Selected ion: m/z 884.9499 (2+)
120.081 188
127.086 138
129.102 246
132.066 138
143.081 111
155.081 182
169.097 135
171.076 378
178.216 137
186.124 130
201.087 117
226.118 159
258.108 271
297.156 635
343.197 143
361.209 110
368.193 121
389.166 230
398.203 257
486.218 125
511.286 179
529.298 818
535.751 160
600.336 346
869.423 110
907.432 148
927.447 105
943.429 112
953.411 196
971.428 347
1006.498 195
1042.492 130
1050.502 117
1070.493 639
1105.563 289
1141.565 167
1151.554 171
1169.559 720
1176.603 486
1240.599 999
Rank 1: AM[Oxidation]GVHTGDSVVVAPAQTL
Confidence in the match: 0.90
PTMs: oxidation on M2
Chemical formula: C75H125N21O26S
Precursor error: +1.5 ppm
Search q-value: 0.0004
Protein: Carbamoyl-phosphate synthase [ammonia], mitochondrial (CPS1, P31327)
Location: 655-672
Measured neutral mass: 1767.885 Da
Stretches of unproven order: A1-V10, P14-A15, Q16-L18
Interpreted peaks:
120.081 188 n/a
127.086 138 n/a
129.102 246 n/a
132.066 138 n/a
143.081 111 n/a
155.081 182 b2-CH4SO+
169.097 135 internal-AP
171.076 378 n/a
178.216 137 n/a
186.124 130 n/a
201.087 117 n/a
226.118 159 n/a
258.108 271 n/a
297.156 635 internal-PAQ
343.197 143 y3-H2O+
361.209 110 y3+
368.193 121 internal-APAQ
389.166 230 n/a
398.203 257 internal-PAQT
486.218 125 b10++
511.286 179 y5-H2O+
529.298 818 y5+
535.751 160 b11++
600.336 346 y6+
869.423 110 n/a
907.432 148 b10-CH4SO+
927.447 105 n/a
943.429 112 a10+
953.411 196 b10-H2O+
971.428 347 b10+
1006.498 195 b11-CH4SO+
1042.492 130 n/a
1050.502 117 n/a
1070.493 639 b11+
1105.563 289 b12-CH4SO+
1141.565 167 a12+
1151.554 171 b12-H2O+
1169.559 720 b12+
1176.603 486 b13-CH4SO+
1240.599 999 b13+

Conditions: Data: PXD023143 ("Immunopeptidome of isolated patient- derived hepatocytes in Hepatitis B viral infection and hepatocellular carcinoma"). Sample species: Homo sapiens. Sample details: extract: HLA-I bound peptides (immunoprecipitation). There was no protease digestion in this experiment. For these measurements the instrument was Orbitrap Fusion Lumos and fragmentation was done by HCD.